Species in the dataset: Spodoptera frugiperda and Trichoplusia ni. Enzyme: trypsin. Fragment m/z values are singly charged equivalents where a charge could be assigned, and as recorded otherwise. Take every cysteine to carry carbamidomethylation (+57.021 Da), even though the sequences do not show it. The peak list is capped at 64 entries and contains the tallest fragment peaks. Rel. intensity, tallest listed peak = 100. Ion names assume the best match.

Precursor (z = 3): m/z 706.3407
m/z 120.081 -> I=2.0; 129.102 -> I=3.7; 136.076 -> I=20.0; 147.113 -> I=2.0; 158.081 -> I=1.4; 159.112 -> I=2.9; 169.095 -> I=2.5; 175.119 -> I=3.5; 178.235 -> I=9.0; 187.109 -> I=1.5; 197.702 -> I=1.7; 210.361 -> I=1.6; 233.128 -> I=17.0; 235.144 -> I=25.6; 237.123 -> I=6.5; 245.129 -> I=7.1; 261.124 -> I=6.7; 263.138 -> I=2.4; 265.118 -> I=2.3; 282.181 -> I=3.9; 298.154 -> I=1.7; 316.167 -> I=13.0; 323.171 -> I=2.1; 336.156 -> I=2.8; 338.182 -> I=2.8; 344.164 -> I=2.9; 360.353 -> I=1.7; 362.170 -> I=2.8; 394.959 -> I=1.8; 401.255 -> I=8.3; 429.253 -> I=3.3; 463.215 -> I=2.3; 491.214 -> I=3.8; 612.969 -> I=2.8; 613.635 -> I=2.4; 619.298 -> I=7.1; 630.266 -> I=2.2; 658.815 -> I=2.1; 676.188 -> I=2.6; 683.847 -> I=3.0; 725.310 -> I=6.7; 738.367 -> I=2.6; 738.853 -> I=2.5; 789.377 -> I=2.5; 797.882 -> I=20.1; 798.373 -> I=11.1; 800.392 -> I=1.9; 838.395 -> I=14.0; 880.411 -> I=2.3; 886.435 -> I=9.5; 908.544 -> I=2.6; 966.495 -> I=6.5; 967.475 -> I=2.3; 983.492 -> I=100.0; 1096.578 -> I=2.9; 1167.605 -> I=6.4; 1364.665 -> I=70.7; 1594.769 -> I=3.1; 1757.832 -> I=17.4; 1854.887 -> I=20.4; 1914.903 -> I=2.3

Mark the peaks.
{"y1": 175.119, "y2": 338.182, "y5": 725.310, "y6": 838.395, "y7": 966.495, "y11": 1364.665, "y13": 1594.769, "y13++": 797.882, "y14": 1757.832, "y15": 1854.887, "b2": 263.138, "y12-H2O++": 738.367, "y12-NH3++": 738.853, "y13-NH3++": 789.377, "b2-H2O": 245.129, "a2": 235.144, "PY-CO internal": 233.128, "YT-CO internal": 237.123, "PY internal": 261.124, "YT internal": 265.118, "PYT-H2O internal": 344.164, "PYT internal": 362.170, "PYTE internal": 491.214, "imm(Y)": 136.076}

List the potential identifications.
YVPYTEPTAEKLEEEYR
Confidence: 99%
Close rivals: none close

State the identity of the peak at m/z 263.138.
m/z 263.138 is assigned as b2, that is, the first 2 residues (YV), charge 1+.

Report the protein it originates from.
Uncharacterized protein LOC113508942 isoform X1 (LOC113508942, A0A7E5X5Q3, Trichoplusia ni), residues 1924 to 1940.

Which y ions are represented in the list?
y1, y2, y5, y6, y7, y11, y13, y14 and y15.